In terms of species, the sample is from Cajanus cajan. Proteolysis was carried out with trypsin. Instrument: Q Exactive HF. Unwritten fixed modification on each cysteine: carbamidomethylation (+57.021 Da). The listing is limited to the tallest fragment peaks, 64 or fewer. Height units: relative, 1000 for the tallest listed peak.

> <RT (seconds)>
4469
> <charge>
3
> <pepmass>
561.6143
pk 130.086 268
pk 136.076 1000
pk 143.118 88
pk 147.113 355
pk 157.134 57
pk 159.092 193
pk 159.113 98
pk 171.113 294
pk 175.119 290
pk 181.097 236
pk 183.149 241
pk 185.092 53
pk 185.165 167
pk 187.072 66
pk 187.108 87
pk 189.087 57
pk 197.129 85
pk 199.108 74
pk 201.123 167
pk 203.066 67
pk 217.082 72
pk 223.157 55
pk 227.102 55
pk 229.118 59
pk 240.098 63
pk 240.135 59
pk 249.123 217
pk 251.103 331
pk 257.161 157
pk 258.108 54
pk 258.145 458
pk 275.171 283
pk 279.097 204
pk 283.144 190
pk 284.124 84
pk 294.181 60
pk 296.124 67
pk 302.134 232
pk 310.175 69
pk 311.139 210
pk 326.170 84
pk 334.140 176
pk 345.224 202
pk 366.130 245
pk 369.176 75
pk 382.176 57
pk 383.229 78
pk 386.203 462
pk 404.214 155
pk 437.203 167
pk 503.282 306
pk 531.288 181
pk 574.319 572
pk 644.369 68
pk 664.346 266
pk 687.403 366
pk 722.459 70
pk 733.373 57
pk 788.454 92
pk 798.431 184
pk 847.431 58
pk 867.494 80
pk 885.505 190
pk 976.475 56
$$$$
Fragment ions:
  147.113 y1
  275.171 y2
  404.214 y3
  503.282 y4
  574.319 y5
  687.403 y6
  788.454 y7
  885.505 y8
  187.108 b2
  302.134 b3
  130.086 y1-17
  257.161 y2-18
  258.145 y2-17
  386.203 y3-18
  867.494 y8-18
  284.124 b3-18
  159.113 a2
  143.118 internal AV-28
  171.113 internal AV
  181.097 internal PT-18
  187.072 internal AD
  199.108 internal PT
  201.123 internal VE-28
  203.066 internal SD
  229.118 internal VE
  240.098 internal EQ-18
  251.103 internal DY-28
  258.108 internal EQ
  279.097 internal DY
  283.144 internal YF-28
  311.139 internal YF
  334.140 internal FAD
  366.130 internal SDY
  382.176 internal YFA
  383.229 internal PTLA
  136.076 immonium Y
Rank 1: VSDYFADPTLAVEQK (99%)
Formula: C76H115N17O26; Calculated mass: 1681.8199 Da; Error: +0.7 ppm; Bond coverage: 10 of 14; Protein match: ATP synthase delta chain, chloroplastic (KK1_008212, A0A151U827); Residues: 105-119; Neutral mass: 1681.821 Da; Residues the ladder does not order: V1-S2, Y4-D7